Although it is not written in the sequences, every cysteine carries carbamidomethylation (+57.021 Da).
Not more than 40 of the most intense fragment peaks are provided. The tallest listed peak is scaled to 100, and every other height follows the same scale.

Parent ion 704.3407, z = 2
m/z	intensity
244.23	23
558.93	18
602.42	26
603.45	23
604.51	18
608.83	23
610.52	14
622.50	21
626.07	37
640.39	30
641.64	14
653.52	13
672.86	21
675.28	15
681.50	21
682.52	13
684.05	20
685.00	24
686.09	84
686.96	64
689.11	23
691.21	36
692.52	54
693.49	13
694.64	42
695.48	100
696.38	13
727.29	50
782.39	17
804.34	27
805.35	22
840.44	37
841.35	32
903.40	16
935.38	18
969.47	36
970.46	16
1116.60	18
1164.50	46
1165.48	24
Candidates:
* GAYFELTNMHPK	99%
Modifications: none
Cleavages seen: 7 of 11
Protein: Aminotransferase class I/classII large domain-containing protein (KP509_25G051100, A0A8T2RS63)
Taxon: Ceratopteris richardii
Residues the ladder does not order: G1-A2, N8-H10, P11-K12
Matched peaks: 244.23 -> y2, 558.93 -> y9^2, 626.07 -> y5, 640.39 -> y10^2, 681.50 -> b6, 695.48 -> precursor-18^2, 727.29 -> y6, 782.39 -> b7, 840.44 -> y7, 969.47 -> y8, 970.46 -> y8 iso1, 1116.60 -> y9, 1164.50 -> b10, 1165.48 -> b10 iso1

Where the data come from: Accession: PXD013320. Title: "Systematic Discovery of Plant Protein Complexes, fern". The sample originates from Ceratopteris richardii. Conditions of this sample: run type: fraction series; material: frond extract; extract: native extract, size exclusion chromatography. Cleavage enzyme: trypsin. Data acquired on Orbitrap Fusion. Fragment m/z values are accurate only to about 0.5.